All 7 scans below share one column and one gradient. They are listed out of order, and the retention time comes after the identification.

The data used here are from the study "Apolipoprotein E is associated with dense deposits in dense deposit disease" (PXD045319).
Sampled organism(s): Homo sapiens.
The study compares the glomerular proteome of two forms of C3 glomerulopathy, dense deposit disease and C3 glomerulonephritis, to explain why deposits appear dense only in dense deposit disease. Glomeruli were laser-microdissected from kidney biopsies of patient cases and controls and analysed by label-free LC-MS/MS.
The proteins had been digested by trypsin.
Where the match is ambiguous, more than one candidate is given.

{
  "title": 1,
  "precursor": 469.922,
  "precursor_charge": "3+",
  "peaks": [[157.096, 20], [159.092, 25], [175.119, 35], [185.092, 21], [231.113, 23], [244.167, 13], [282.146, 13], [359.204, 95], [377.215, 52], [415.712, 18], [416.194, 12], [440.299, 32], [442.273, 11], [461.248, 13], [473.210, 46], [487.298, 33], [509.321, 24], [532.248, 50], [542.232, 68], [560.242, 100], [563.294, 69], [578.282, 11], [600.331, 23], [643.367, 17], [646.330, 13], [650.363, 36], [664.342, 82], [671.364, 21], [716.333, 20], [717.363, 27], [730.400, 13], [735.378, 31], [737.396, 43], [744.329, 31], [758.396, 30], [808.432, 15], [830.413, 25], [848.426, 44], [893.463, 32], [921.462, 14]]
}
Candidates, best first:
  RIVAC(cam)ASYKPSR (99%)
Matched peaks: {"y3": 359.204, "y6": 737.396, "y5": 650.363, "y1": 175.119, "y4": 487.298, "a8": 893.463, "b4": 440.299, "b7": 758.396, "b5": 600.331, "b6": 671.364, "a6": 643.367, "y7": 808.432, "b8": 921.462, "a7": 730.400}
tR = 17.2 min

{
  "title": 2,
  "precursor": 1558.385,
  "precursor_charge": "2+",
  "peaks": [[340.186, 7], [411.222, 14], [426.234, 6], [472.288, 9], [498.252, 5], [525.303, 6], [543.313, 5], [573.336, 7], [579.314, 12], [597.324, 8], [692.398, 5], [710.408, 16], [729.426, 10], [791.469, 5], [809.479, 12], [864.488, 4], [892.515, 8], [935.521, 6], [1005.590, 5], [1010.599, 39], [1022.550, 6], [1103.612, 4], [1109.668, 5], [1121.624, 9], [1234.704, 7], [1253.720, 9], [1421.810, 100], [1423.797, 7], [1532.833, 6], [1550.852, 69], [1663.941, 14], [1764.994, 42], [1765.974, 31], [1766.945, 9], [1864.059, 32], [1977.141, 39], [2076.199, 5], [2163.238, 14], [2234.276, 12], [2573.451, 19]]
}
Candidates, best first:
  VLGSSVPLEASVLVTIEPAGSVPALGVTPTVR (99%)
Matched peaks: {"y15": 1421.810, "y16": 1550.852, "y18": 1764.994, "y10": 1010.599, "y20": 1977.141, "y19": 1864.059, "y26": 2573.451, "int(PLEA)": 411.222, "y17": 1663.941, "y22": 2163.238, "y23": 2234.276, "y7": 729.426, "b12-H2O": 1121.624, "y4": 472.288, "y13": 1253.720, "int(PLEASV)": 597.324, "y5": 573.336, "y29^2": 1423.797, "int(PLE)": 340.186, "b13-H2O": 1234.704, "b6-H2O": 525.303, "y16-H2O": 1532.833, "b5-H2O": 426.234, "b11-H2O": 1022.550, "b10-H2O": 935.521, "y11": 1109.668, "b6": 543.313, "y21": 2076.199, "b9-H2O": 864.488}
tR = 85.6 min

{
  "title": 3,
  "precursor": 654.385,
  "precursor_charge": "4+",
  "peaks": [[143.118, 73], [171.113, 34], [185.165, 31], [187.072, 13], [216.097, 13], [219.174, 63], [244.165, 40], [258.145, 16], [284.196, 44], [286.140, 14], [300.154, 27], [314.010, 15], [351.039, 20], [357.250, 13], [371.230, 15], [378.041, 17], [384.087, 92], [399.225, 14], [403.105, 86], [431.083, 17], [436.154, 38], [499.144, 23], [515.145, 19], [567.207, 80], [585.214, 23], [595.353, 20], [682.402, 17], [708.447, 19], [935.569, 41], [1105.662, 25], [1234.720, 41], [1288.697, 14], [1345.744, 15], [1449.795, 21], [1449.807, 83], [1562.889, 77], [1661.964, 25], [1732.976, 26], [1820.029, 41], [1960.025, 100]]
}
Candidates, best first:
  GLLVGEILSAVLSQEGINILTHLPK (99%)
Matched peaks: {"y13": 1449.807, "y14": 1562.889, "a2": 143.118, "b3": 284.196, "y17": 1820.029, "y11": 1234.720, "y8": 935.569, "y2": 244.165, "b2": 171.113, "int(GEI)": 300.154, "y16": 1732.976, "y10": 1105.662, "y15": 1661.964, "y5": 595.353, "y6": 708.447, "b7": 682.402, "int(SAV)": 258.145, "int(LSAV)": 371.230, "y12-NH3": 1345.744, "int(VGE)": 286.140, "int(LVGE)": 399.225, "int(SQ)": 216.097, "y3": 357.250, "int(GE)": 187.072}
tR = 92.9 min

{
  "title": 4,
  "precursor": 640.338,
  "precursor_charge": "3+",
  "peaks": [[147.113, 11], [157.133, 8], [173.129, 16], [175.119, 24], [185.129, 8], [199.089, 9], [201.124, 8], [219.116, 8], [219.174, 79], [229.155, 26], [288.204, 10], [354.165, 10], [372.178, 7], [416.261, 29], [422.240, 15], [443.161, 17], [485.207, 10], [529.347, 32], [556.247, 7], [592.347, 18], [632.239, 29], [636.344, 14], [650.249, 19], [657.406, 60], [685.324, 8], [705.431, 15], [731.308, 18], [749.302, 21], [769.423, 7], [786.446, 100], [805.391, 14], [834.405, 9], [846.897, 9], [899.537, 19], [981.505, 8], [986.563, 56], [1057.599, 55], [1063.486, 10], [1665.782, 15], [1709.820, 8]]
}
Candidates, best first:
  EELMM(ox)VLASLEQLQIR (95%)
Matched peaks: {"y6": 786.446, "y5": 657.406, "y8": 986.563, "y9": 1057.599, "y4": 529.347, "b5-H2O": 632.239, "y3": 416.261, "y1": 175.119, "y7": 899.537, "b5": 650.249, "b6-H2O": 731.308, "int(SL-CO)": 173.129, "y2": 288.204, "b4-H2O": 485.207, "b3-H2O": 354.165, "int(LA-CO)": 157.133, "b6-CH4SO": 685.324, "int(LA)": 185.129, "int(SL)": 201.124, "b3": 372.178, "y6-NH3": 769.423}
tR = 89.7 min

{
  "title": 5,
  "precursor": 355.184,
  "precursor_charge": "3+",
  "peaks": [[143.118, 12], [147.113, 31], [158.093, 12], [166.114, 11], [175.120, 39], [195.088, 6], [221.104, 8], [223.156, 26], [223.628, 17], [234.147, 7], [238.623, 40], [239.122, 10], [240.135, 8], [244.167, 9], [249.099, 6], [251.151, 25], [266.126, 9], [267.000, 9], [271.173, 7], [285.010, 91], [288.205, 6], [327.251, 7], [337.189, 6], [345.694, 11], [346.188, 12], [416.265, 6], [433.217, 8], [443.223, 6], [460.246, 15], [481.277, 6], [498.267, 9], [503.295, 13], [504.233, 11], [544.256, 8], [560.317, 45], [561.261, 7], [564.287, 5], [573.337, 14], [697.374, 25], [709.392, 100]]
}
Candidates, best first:
  HQTHGSQLR (99%)
Matched peaks: {"y5": 560.317, "y1": 175.120, "y6": 697.374, "y4": 503.295, "y1-NH3": 158.093, "b4": 504.233, "b2": 266.126, "y2-NH3": 271.173, "b5": 561.261, "y3": 416.265, "y2": 288.205, "b2-NH3": 249.099}
tR = 12.3 min

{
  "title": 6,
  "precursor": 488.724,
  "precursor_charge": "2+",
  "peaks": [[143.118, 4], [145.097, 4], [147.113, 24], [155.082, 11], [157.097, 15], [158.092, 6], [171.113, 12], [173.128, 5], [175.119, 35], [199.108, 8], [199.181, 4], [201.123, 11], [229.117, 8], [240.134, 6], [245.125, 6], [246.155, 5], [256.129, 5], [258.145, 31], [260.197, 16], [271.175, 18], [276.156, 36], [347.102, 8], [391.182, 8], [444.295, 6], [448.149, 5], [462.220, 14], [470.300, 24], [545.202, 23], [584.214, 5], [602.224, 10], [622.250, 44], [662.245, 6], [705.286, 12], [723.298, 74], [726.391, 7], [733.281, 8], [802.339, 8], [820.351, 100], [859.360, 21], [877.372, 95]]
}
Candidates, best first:
  VGPTC(cam)ADEK (99%)
Matched peaks: {"y7": 820.351, "y8": 877.372, "y6": 723.298, "y5": 622.250, "y2": 276.156, "y2-H2O": 258.145, "y1": 147.113, "int(PTC(cam)AD)": 545.202, "y8-H2O": 859.360, "b2": 157.097, "y4": 462.220, "int(PT-CO)": 171.113, "y6-H2O": 705.286, "int(GP)": 155.082, "y3": 391.182, "y7-H2O": 802.339, "int(C(cam)AD)": 347.102, "int(PT)": 199.108, "int(TC(cam)AD)": 448.149, "int(GPT)": 256.129}
tR = 14.8 min

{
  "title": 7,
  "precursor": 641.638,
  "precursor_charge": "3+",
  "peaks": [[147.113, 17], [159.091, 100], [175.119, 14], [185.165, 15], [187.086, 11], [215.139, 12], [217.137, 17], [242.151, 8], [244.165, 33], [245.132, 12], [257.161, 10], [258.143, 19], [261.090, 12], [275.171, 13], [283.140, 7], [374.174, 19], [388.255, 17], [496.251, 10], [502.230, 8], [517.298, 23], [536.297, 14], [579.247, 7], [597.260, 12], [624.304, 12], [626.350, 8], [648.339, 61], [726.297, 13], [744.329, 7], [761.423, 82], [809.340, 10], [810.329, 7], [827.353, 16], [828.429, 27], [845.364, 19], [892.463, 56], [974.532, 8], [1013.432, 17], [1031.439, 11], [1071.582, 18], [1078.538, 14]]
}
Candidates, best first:
  ENDKQETWMLMELQK (99%)
Matched peaks: {"immonium W": 159.091, "y6": 761.423, "y5": 648.339, "y7": 892.463, "y4": 517.298, "int(LME)": 374.174, "b7": 845.364, "y2-NH3": 258.143, "y3": 388.255, "b8-H2O": 1013.432, "y1": 147.113, "int(ML-CO)": 217.137, "b7-H2O": 827.353, "y8": 1078.538, "y2": 275.171, "int(ML)": 245.132, "b5-H2O": 597.260, "int(ME)": 261.090, "b8": 1031.439, "y2-H2O": 257.161, "int(MELQ)": 502.230, "int(LQ)": 242.151}
tR = 58.2 min